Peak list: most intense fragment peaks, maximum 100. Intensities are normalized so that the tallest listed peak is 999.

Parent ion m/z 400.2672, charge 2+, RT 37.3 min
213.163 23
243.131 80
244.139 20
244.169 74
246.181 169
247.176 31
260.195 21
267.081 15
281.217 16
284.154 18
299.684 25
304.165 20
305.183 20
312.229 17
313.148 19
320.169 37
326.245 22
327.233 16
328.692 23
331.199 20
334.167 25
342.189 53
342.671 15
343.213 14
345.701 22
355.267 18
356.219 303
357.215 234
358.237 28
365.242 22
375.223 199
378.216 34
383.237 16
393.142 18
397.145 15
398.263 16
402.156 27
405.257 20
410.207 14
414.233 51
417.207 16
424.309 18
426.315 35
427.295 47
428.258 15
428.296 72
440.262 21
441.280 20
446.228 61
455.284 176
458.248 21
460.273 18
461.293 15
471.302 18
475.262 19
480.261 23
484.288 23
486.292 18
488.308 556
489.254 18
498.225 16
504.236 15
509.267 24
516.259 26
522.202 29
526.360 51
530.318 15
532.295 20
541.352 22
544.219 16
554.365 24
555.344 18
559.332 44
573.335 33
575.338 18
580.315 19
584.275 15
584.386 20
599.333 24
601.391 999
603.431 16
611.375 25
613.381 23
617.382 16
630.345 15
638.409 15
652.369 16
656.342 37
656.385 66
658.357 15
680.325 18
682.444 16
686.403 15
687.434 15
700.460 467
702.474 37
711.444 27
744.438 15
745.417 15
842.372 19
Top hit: VVILEVK
Probability correct: 0.99
Modifications: none; Chemical formula: C38H70N8O10; Calculated mass: 798.5215 Da; Precursor error: -2.1 ppm; Share of listed intensity explained: 59%; Backbone bonds with an ion: 5 of 6; Measured neutral mass: 798.520 Da
Fragment annotation: 246.181 (y2) | 375.223 (y3) | 488.308 (y4) | 601.391 (y5) | 700.460 (y6) | 312.229 (b3) | 357.215 (y3-H2O) | 682.444 (y6-H2O) | 326.245 (internal VIL) | 356.219 (internal ILE) | 455.284 (internal VILE)

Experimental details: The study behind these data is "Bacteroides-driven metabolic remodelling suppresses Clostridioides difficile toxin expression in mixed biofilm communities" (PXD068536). organism=Phocaeicola dorei CL02T00C15. Sample details: strain: CL02T00C15; medium: SAB+ broth. Proteins were cut into peptides with trypsin. Instrument of acquisition: timsTOF Pro.